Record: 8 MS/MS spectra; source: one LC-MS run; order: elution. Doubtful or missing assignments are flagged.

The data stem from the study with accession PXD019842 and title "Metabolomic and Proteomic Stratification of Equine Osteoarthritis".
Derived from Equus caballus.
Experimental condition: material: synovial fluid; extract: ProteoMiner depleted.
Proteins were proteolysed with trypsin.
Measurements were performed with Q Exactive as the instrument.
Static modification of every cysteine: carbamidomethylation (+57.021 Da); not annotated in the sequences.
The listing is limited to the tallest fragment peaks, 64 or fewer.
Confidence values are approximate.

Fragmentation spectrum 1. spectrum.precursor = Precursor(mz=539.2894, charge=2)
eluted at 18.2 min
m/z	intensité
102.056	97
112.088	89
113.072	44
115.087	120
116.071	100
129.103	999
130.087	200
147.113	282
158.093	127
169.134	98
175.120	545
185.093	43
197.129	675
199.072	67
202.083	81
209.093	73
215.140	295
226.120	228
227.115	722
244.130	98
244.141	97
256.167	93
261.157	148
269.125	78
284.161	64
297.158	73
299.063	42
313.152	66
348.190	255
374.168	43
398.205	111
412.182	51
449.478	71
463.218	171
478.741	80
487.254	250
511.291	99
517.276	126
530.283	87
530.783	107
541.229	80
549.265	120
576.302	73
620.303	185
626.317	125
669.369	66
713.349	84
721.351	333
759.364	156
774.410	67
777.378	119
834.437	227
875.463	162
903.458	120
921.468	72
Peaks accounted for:
102.056: Imm-E
112.088: Imm-R-NH3
158.093: y1-NH3
175.120: y1
227.115: b2-NH3
244.141: b2
374.168: y3-NH3
487.254: y9-NH3(2+)
530.283: precursor-H2O(2+)
530.783: precursor-H2O(2+)+i
549.265: y5
620.303: y6
669.369: b7-H2O
721.351: y7
774.410: b8
834.437: y8
875.463: a9
903.458: b9
Peptide: SRITAGTSER [confident, 99%]
Formula: C42H76N16O17 | Intensity explained: 38% | Backbone bonds with an ion: 6 of 9

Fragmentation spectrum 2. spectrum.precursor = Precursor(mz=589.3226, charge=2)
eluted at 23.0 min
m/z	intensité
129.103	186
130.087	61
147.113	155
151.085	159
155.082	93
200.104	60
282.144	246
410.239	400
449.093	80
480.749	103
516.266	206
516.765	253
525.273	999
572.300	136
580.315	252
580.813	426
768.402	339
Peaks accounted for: nothing assigned
Peptide: unassigned

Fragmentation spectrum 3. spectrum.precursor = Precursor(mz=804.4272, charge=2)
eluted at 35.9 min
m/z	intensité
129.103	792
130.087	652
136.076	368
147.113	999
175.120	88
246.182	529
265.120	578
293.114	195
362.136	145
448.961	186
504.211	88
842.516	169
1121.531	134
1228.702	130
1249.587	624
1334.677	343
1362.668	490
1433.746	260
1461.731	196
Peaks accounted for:
129.103: y1-H2O
130.087: y1-NH3
136.076: Imm-Y
147.113: y1
246.182: y2
265.120: a2
293.114: b2
362.136: b3-H2O
504.211: b5-H2O
1121.531: b11
1228.702: y13
1249.587: b13
1334.677: a14
1362.668: b14
1433.746: a15
1461.731: b15
Peptide: EYSAAVARGESAGLVK [fairly confident, 90%]
Formula: C69H114N20O24 | Intensity explained: 94% | Backbone bonds with an ion: 6 of 15

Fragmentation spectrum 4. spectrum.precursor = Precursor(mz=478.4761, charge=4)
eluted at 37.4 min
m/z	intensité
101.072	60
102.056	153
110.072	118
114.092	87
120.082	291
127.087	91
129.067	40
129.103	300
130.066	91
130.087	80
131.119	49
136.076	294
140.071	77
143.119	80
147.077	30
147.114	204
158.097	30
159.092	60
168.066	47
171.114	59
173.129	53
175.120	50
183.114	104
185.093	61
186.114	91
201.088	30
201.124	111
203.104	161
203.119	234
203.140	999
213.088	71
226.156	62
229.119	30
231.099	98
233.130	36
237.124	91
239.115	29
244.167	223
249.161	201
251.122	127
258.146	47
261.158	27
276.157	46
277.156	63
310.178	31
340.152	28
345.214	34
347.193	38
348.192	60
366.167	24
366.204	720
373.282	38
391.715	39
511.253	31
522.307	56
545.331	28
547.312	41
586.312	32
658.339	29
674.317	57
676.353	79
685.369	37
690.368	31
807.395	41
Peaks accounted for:
102.056: Imm-E
110.072: Imm-H
129.103: y1-H2O
130.087: y1-NH3
147.114: y1
159.092: Imm-W
203.104: a2
213.088: b2-H2O
226.156: y2-H2O
231.099: b2
244.167: y2
345.214: y3
545.331: y5
Peptide: TEEVECHTHGWSLTPK [fairly confident, 90%]
Formula: C82H123N23O28S | Intensity explained: 24% | Backbone bonds with an ion: 5 of 15

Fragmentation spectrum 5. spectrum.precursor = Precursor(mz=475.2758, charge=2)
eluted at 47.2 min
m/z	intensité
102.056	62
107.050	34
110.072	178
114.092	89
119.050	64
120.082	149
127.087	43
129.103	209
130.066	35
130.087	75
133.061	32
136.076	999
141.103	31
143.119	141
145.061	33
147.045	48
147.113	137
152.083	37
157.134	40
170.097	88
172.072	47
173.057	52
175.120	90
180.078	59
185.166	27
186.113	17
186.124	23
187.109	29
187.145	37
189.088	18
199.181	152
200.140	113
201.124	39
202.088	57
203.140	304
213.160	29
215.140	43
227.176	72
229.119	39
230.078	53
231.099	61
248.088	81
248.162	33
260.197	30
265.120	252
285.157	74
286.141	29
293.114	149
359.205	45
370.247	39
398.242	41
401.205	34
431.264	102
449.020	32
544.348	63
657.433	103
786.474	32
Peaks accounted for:
102.056: Imm-E
129.103: y1-H2O
130.087: y1-NH3
136.076: Imm-Y
147.113: y1
260.197: y2
265.120: a2
285.157: int(LGN)
293.114: b2
398.242: int(LLGN)
431.264: y4
544.348: y5
657.433: y6
786.474: y7
Peptide: YELLGNIK [confident, 99%]
Formula: C44H72N10O13 | Intensity explained: 46% | Backbone bonds with an ion: 6 of 7

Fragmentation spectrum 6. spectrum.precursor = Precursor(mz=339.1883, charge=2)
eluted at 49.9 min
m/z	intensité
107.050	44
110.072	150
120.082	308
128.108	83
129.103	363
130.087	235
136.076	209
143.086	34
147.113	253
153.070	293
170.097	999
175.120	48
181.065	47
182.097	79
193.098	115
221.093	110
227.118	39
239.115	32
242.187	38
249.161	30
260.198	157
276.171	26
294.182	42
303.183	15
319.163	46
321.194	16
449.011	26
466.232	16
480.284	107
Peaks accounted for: nothing assigned
Peptide: no confident match

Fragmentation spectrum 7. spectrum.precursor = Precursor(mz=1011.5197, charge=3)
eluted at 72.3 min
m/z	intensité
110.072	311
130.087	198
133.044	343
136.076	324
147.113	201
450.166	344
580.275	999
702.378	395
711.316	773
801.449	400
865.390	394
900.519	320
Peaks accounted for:
110.072: Imm-H
130.087: y1-NH3
133.044: Imm-C(cam)
147.113: y1
580.275: b5
702.378: y6
711.316: b6
801.449: y7
865.390: b8
900.519: y8
Peptide: (ac)-ASEIHMPGPVCLIENTNGGLVVNQEALK [fairly confident, 90%]
Formula: C130H214N36O43S2 | Intensity explained: 87% | Backbone bonds with an ion: 7 of 27

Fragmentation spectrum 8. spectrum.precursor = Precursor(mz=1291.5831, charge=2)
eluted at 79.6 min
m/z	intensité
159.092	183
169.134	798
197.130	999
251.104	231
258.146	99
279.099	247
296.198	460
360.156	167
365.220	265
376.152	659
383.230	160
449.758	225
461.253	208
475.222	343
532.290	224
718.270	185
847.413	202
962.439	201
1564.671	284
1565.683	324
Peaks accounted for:
159.092: Imm-W
169.134: int(PV-CO)
197.130: int(PV)
251.104: a2
258.146: y2-NH3
279.099: b2
296.198: int(PVV)
360.156: int(DPF)
376.152: b3
383.230: int(PVVS)
461.253: y3
475.222: b4
532.290: y4
718.270: int(PFDQDD)
847.413: y6
962.439: y7
1564.671: y12
1565.683: y12+i
Peptide: DYPVVSIEDPFDQDDWEAWQK [fairly confident, 90%]
Formula: C118H160N26O40 | Intensity explained: 92% | Backbone bonds with an ion: 8 of 20